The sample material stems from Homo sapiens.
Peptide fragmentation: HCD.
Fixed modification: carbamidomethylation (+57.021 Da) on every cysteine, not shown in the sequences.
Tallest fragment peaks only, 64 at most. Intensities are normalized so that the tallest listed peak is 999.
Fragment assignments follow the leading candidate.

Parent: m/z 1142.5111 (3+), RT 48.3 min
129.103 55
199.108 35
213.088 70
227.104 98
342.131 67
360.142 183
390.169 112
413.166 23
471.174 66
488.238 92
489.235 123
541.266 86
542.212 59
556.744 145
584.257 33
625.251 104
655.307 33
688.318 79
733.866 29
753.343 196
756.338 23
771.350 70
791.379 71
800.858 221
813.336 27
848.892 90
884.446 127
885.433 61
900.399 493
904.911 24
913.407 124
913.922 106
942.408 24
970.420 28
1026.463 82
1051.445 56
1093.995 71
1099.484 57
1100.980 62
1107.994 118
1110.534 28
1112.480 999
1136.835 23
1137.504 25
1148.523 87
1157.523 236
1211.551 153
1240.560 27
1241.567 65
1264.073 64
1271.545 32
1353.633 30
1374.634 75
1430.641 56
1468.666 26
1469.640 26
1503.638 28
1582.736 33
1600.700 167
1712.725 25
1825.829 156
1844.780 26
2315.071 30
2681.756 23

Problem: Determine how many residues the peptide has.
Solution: 30 residues.

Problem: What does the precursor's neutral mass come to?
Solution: 3424.511 Da, i.e. (m/z − 1.00728) × 3.

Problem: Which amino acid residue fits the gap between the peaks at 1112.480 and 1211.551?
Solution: Measured gap 99.071 versus residue mass 99.068: a match to valine (V).

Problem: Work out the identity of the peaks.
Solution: internal-PE-CO at 199.11 | internal-PD at 213.09 | internal-PE at 227.10 | y3-H2O at 342.13 | y3 at 360.14 | internal-PEY at 390.17 | internal-PDAE at 413.17 | internal-PDEE at 471.17 | y4 at 488.24 | internal-PEYV at 489.24 | internal-PDAEK at 541.27 | internal-PDEEA at 542.21 | y10++ at 556.74 | b5 at 584.26 | internal-PDPDAE at 625.25 | y6 at 688.32 | b13++ at 733.87 | b7 at 756.34 | b14++ at 791.38 | y14++ at 800.86 | b15++ at 848.89 | b8 at 884.45 | y8 at 900.40 | b16-NH3++ at 904.91 | b16++ at 913.41 | b18++ at 1026.46 | b19-NH3++ at 1099.48 | b19++ at 1107.99 | b10 at 1110.53 | y10 at 1112.48 | prec-NH3+++ at 1136.84 | b20-H2O++ at 1148.52 | b20++ at 1157.52 | y11 at 1211.55 | y22++ at 1271.55 | b12 at 1353.63 | b26++ at 1469.64 | y14 at 1600.70 | y15-NH3 at 1712.73 | b16 at 1825.83 | y16 at 1844.78

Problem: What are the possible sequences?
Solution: {"IPDEEATKPEGWLDDEPEYVPDPDAEKPED": "99%"}

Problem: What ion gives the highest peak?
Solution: mz=1112.480; ion=y10; description=the last 10 residues (PDPDAEKPED), charge 1+

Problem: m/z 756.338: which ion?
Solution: Ion: b7. m/z: 756.338. Corresponds to the first 7 residues (IPDEEAT), charge 1+.